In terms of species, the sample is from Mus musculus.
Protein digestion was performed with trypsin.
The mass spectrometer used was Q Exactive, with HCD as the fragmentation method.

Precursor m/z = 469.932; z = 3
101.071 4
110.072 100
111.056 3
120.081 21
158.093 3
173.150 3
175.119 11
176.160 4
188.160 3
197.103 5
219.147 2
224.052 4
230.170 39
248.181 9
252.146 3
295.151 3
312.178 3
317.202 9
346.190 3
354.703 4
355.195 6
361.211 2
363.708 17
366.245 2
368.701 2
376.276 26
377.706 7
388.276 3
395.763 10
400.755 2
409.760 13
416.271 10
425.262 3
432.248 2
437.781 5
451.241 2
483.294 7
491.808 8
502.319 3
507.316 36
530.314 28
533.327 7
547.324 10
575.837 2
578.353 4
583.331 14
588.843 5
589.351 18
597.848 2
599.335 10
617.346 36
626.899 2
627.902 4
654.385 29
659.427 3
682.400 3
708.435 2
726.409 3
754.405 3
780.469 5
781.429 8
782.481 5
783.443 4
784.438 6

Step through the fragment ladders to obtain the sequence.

Precursor: m/z 469.932; charge: 3+; neutral mass: 1406.774 Da.

Stepping through the y ions from the C-terminus, beginning from water plus a proton (19.018):
y1 376.276: +357.258 = K(+229.16)
y2 507.316: +131.040 = M
y3 654.385: +147.069 = F
The gap from the last y ion to the whole peptide (MH+) is 753.40, which corresponds to a gap of unknown composition

Series: b; read from: N-terminus; start: a proton (1.007):
b1 317.202: +316.195 = S with the terminal +229.16
b2 416.271: +99.069 = V
b3 530.314: +114.043 = N
b4 617.346: +87.032 = S
b5 754.405: +137.059 = H
Whole peptide (MH+, less water) minus the last b ion: 635.37 = a gap of unknown composition

The matched sequence, [+229.1629]-SVNSHFMK[+229.1629], has a theoretical mass of 1406.775 Da.

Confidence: 99%
Fragment annotation: 110.072 = imm H, 120.081 = imm F, 230.170 = whole tag, 317.202 = b1, 368.701 = b5-H2O²⁺, 376.276 = y1, 377.706 = b5²⁺, 388.276 = a2, 416.271 = b2, 451.241 = b6²⁺, 502.319 = a3, 507.316 = y2, 530.314 = b3, 589.351 = a4, 599.335 = b4-H2O, 617.346 = b4, 654.385 = y3, 726.409 = a5, 754.405 = b5